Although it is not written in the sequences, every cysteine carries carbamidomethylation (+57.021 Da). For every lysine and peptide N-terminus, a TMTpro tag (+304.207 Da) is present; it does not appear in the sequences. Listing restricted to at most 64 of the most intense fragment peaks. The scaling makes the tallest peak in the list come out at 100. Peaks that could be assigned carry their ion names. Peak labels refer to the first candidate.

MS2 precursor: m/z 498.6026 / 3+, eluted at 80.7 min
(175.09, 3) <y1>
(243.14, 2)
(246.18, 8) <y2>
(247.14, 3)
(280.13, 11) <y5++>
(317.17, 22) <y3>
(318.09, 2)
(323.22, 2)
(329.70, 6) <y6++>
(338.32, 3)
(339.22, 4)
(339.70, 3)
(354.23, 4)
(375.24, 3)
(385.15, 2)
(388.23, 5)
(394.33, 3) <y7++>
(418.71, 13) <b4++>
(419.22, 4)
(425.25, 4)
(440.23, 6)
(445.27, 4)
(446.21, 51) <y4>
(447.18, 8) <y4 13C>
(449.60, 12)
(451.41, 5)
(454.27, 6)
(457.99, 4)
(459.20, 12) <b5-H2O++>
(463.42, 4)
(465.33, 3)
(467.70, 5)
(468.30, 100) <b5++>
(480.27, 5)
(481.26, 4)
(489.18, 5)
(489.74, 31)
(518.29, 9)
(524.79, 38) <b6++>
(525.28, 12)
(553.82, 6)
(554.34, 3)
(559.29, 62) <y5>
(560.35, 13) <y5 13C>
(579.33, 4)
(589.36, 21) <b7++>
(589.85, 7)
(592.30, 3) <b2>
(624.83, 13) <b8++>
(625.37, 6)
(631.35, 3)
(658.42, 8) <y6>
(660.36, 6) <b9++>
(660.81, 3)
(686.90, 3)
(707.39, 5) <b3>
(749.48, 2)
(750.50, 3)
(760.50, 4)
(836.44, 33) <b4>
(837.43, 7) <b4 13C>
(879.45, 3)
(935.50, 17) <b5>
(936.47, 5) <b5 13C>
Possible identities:
1. TWDEVLEAAR (99%)
Modified residues: only the fixed ones | Elemental formula: C60[13C]7H105N15[15N]2O21 | Cleavages seen: 8 of 9 | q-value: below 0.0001 | Source protein: N-Acetyl-D-glucosamine ABC transport system, sugar-binding protein (KY5_5558c, A0A291QGC8) | Residues: 179-188 | Protein's organism: Streptomyces formicae | Neutral mass: 1492.786 Da | Order not shown by the fragments: T1-W2

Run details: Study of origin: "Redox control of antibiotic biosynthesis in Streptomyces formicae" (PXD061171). The analysed material came from Streptomyces formicae. Sample conditions: material: whole-cell biomass; medium: SFM agar; time: 5 days growth. Proteins were digested with trypsin. Fragmentation by CID; spectra measured on Orbitrap Eclipse. Fragment tolerance: 0.5 m/z.